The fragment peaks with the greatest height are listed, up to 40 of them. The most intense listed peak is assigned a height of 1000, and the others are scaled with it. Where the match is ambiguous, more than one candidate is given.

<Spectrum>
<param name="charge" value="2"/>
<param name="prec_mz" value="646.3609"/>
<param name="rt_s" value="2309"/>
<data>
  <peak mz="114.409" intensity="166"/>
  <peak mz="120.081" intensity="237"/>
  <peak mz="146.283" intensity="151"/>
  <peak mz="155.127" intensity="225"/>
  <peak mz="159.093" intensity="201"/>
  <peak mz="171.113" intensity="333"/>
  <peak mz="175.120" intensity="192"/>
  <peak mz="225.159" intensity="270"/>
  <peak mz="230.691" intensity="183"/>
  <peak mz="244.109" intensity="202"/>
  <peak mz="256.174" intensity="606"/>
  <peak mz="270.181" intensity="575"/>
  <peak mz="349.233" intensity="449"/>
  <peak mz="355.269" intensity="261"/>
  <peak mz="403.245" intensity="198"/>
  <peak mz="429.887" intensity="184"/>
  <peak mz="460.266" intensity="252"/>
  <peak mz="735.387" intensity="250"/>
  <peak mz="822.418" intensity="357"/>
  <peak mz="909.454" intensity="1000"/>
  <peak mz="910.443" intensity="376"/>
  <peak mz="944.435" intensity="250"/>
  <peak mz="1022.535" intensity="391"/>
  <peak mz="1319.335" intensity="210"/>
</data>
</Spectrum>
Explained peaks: 155.127 (y1 +K(+8.01)), 349.233 (y3 +PP), 735.387 (y7), 822.418 (y8 +S), 909.454 (y9 +S), 1022.535 (y10 +L), 171.113 (b2 +LG), 270.181 (b3 +V)
Peptide: LGVLSSSQNGPPK(+8.01)
Est. probability: 99%
Formula: C49[13C]6H94N14[15N]2O19 | Precursor error: +3.8 ppm | Share of listed intensity explained: 48% | Cleavages seen: 7 of 12 | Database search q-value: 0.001 | From protein: Polyhomeotic-like protein 3 (PHC3, Q8NDX5) | Position in protein: 223-235 | Protein's organism: Homo sapiens | Precursor neutral mass: 1290.707 Da

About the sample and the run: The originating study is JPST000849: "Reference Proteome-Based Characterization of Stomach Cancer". Sample origin: Homo sapiens. Sample conditions: strain: MKN-74; material: cells; health: stomach cancer; fraction: fraction 7. The sample was digested using trypsin. For these measurements the instrument was Q Exactive and fragmentation was done by HCD.